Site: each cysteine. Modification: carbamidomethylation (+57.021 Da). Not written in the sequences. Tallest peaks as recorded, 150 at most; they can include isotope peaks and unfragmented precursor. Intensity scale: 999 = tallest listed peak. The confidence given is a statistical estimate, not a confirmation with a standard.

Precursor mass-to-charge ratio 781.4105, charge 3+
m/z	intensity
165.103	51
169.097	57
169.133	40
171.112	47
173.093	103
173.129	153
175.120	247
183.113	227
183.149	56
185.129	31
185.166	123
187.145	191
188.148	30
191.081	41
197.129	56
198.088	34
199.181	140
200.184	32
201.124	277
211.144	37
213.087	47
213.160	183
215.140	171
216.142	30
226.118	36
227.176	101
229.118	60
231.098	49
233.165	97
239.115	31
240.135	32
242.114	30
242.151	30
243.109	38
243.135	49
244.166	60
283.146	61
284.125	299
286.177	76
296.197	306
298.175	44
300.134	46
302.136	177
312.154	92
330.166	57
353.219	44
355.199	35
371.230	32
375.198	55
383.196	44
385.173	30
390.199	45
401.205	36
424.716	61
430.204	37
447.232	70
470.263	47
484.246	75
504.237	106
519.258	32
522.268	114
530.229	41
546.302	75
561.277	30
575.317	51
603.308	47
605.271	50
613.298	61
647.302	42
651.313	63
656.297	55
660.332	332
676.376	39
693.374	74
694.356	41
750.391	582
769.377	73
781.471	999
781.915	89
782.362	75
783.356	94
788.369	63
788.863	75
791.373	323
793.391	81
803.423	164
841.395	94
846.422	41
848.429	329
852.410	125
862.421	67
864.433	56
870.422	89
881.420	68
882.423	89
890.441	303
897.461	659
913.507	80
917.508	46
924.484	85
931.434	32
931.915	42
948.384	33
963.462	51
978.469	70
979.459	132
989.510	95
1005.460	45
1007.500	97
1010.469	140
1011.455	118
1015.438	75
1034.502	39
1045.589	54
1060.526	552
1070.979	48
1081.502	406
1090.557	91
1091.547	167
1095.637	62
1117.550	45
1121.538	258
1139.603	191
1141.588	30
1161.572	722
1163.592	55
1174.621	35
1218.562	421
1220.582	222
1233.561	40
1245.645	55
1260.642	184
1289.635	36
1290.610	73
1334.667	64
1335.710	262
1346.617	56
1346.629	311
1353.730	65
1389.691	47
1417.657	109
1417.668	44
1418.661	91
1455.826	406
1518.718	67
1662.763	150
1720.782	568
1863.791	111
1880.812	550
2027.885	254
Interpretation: VLISAPAKDEDITVVMGVNQDK (fairly high, 90%)
Modifications: none; Elemental formula: C101H172N26O35S; Precursor mass error: -4.4 ppm; Backbone bonds with an ion: 10 of 21; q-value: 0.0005; Organism: Streptomyces rimosus; Precursor neutral mass: 2341.210 Da; Order taken from the database: V1-L2, I3-D11, Q20-K22
What each peak is:
185.166 → a2
213.160 → b2
390.199 → y3
504.237 → y4
603.308 → y5
660.332 → y6
791.373 → y7
890.441 → y8
989.510 → y9
1090.557 → y10
1139.603 → b11
1335.710 → b13-H2O
1353.730 → b13

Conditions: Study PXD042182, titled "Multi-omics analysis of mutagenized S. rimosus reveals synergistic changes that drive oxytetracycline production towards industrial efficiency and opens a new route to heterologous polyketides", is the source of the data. The sample was taken from Streptomyces rimosus subsp. rimosus. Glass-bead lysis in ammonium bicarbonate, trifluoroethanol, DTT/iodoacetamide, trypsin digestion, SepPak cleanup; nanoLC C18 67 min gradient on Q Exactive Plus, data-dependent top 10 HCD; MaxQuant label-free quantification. Experimental condition: material: cells. enzyme=trypsin. Note that fragments of known charge are reported as if singly charged.